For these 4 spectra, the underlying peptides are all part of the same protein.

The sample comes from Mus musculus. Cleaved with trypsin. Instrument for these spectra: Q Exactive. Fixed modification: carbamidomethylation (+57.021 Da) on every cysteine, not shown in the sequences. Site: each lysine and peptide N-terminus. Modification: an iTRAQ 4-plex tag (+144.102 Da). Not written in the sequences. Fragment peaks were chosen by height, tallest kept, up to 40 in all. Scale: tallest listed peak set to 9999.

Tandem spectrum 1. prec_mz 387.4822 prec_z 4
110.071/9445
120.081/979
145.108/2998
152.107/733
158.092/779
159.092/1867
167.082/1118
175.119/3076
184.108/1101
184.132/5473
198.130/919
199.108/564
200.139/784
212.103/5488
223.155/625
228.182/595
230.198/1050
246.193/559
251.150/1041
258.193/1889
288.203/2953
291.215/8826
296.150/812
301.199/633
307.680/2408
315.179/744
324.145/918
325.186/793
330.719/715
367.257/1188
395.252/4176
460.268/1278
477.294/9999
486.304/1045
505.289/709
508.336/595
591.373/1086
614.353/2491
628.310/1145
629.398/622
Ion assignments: 291.215 is y1 +K; 477.294 is y2 +W; 614.353 is y3 +H; 307.680 is y3^2; 258.193 is b1 +L; 395.252 is b2 +H; 198.130 is b2^2; 508.336 is b3 +L; 460.268 is y2-NH3; 591.373 is b4-H2O; 230.198 is a1; 367.257 is a2; 184.108 is internal PN-CO; 199.108 is internal TP; 212.103 is internal PN; 223.155 is internal HL-CO; 251.150 is internal HL; 296.150 is internal HW-CO; 324.145 is internal HW; 325.186 is internal PNI; 110.071 is imm H; 159.092 is imm W; 145.108 is intact tag
Peptide candidates:
  LHLTPNIHWK [confident, 99%]

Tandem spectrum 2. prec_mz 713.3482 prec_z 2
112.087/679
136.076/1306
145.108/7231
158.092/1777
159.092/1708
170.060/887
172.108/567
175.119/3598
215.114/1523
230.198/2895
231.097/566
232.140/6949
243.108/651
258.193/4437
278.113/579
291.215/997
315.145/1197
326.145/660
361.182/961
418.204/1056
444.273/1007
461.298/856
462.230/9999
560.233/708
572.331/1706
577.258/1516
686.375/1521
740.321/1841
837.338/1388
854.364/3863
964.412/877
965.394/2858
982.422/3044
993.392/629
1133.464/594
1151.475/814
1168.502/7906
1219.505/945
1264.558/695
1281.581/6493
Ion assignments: 175.119 is y1 +R; 232.140 is y2 +G; 361.182 is y3 +E; 462.230 is y4 +T; 577.258 is y5 +D; 740.321 is y6 +Y; 854.364 is y7 +N; 982.422 is y8 +Q; 1168.502 is y9 +W; 258.193 is b1 +L; 444.273 is b2 +W; 572.331 is b3 +Q; 686.375 is b4 +N; 158.092 is y1-NH3; 215.114 is y2-NH3; 560.233 is y5-NH3; 837.338 is y7-NH3; 964.412 is y8-H2O; 965.394 is y8-NH3; 1151.475 is y9-NH3; 230.198 is a1; 231.097 is internal TE; 243.108 is internal QN; 278.113 is internal NY; 315.145 is internal WQ; 112.087 is imm R-NH3; 136.076 is imm Y; 159.092 is imm W; 145.108 is intact tag
Peptide candidates:
  LWQNYDTEGR [confident, 99%]

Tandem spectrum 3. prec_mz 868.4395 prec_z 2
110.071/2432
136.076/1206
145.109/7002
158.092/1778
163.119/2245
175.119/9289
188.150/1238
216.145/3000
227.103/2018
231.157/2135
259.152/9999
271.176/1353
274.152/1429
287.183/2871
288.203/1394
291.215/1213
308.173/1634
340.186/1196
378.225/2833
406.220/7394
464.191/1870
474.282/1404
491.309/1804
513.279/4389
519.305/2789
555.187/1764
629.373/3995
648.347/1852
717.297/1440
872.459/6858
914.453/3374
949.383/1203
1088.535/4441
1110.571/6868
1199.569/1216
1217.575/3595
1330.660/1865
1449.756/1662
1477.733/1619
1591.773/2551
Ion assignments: 175.119 is y1 +R; 288.203 is y2 +L; 629.373 is y6; 872.459 is y8 +NE; 1088.535 is y10 +TD; 1217.575 is y11 +E; 1330.660 is y12 +I; 1477.733 is y13 +F; 259.152 is b1 +N; 406.220 is b2 +F; 519.305 is b3 +I; 648.347 is b4 +E; 158.092 is y1-NH3; 271.176 is y2-NH3; 1199.569 is y11-H2O; 231.157 is a1; 378.225 is a2; 491.309 is a3; 145.109 is intact tag
Peptide candidates:
  NFIETDNEGNGILR [confident, 99%]

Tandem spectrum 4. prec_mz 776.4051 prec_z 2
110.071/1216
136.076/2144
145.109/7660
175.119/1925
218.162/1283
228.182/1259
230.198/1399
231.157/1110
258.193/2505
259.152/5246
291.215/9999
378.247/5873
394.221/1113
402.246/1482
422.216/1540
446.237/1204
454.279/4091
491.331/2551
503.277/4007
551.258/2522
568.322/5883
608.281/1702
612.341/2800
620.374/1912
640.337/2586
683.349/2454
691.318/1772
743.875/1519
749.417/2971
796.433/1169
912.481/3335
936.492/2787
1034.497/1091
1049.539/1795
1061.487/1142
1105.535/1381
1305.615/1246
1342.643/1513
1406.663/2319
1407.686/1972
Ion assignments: 291.215 is y1 +K; 378.247 is y2 +S; 491.331 is y3 +I; 620.374 is y4 +E; 749.417 is y5 +E; 912.481 is y6 +Y; 1049.539 is y7 +H; 258.193 is b1 +L; 503.277 is b3 +MN; 640.337 is b4 +H; 1061.487 is b7 +YEE; 230.198 is a1; 612.341 is a4; 110.071 is imm H; 136.076 is imm Y; 145.109 is intact tag
Peptide candidates:
  LMNHYEEISK [confident, 99%]

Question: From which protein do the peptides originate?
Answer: EF-hand calcium-binding domain-containing protein 6 (Efcab6, Q6P1E8).